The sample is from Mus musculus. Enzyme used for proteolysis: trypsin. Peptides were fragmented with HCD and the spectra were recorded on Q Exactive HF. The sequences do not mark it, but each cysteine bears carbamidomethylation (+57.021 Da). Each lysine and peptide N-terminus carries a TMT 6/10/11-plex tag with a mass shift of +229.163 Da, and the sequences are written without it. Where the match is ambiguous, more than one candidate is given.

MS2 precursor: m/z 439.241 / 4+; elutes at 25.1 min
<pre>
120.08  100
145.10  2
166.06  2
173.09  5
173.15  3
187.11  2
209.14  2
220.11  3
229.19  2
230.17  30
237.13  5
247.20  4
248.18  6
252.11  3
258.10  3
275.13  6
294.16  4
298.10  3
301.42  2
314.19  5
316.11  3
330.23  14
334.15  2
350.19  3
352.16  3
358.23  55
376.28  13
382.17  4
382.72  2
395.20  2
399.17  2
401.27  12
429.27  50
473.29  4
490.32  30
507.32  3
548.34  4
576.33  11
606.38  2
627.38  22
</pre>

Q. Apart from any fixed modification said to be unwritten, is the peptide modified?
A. Negative.

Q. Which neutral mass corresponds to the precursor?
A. 1752.935 Da, where the mass equals 4 times (m/z − 1.00728).

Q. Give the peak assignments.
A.
376.28 y1 +K
490.32 y2 +N
627.38 y3 +H
314.19 y3^2+
382.72 y4^2+ +H
358.23 b1 +Q
429.27 b2 +A
576.33 b3 +F
473.29 y2-17
330.23 a1
401.27 a2
548.34 a3
209.14 internal VH-28
237.13 internal VH
252.11 internal HN
275.13 internal HH
298.10 internal EAD-18
316.11 internal EAD
352.16 internal DVH
120.08 F immonium
230.17 whole tag

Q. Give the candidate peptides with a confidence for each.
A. QAFEADVHHNK, 0.99